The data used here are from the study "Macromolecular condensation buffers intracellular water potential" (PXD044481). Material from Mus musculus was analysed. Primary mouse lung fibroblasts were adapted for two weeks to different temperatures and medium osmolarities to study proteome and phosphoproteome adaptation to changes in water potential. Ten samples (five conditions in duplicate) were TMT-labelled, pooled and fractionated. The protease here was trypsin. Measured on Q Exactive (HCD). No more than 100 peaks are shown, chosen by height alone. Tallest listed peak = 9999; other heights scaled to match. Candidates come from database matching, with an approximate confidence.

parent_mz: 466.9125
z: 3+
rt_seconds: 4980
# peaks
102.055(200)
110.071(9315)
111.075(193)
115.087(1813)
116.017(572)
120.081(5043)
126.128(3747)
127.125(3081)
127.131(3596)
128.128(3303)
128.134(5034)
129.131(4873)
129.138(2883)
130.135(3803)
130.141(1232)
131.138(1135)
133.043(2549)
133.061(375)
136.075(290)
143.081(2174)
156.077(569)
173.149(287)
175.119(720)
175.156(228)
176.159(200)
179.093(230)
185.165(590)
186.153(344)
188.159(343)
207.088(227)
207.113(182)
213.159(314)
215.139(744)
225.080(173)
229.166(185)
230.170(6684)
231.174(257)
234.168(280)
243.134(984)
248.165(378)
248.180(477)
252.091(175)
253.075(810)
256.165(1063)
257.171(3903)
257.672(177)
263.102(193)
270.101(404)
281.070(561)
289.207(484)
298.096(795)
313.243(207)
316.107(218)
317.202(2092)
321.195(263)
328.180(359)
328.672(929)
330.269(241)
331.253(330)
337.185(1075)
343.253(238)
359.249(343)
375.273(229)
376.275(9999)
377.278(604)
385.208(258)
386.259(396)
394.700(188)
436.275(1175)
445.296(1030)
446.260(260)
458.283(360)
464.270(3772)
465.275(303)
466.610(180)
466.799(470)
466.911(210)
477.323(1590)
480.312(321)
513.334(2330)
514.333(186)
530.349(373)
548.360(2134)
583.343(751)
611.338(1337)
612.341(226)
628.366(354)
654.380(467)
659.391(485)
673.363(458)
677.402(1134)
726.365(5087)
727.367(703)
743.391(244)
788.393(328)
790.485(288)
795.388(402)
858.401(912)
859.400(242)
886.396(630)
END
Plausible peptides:
#1 (+229.16)-SFFDC(+57.02)HK(+229.16), probability 99%
Modifications: a TMT 6/10/11-plex tag on the N-terminus, carbamidomethylation on C5 and a TMT 6/10/11-plex tag on K7
Monoisotopic mass: 1397.7168 Da
Precursor error: -0.8 ppm
Backbone bonds with an ion: 6 of 6
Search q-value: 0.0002
Protein's organism: Mus musculus
Precursor neutral mass: 1397.716 Da
Residues the ladder does not order: none
Fragment matches:
376.275,y1
110.071,immonium H
230.170,tag ion
726.365,b4
120.081,immonium F
128.134,reporter ion
129.131,reporter ion
257.171,y2++
130.135,reporter ion
464.270,b2
126.128,reporter ion
127.131,reporter ion
128.128,reporter ion
127.125,reporter ion
129.138,reporter ion
133.043,immonium C(cam)
513.334,y2
317.202,b1
611.338,b3
130.141,reporter ion
436.275,a2
131.138,reporter ion
337.185,y3++
328.672,y3-NH3++
858.401,a5
298.096,internal C(+57.02)H
583.343,a3
727.367,b4 13C
886.396,b5
377.278,y1 13C
289.207,a1
673.363,y3
270.101,internal C(+57.02)H-CO
359.249,y1-NH3
788.393,y4
465.275,b2 13C
446.260,b2-H2O
231.174,tag ion 13C
859.400,a5 13C
612.341,b3 13C
466.911,parent+++
263.102,internal FD
111.075,immonium H 13C
394.700,y4++
514.333,y2 13C
257.672,y2++ 13C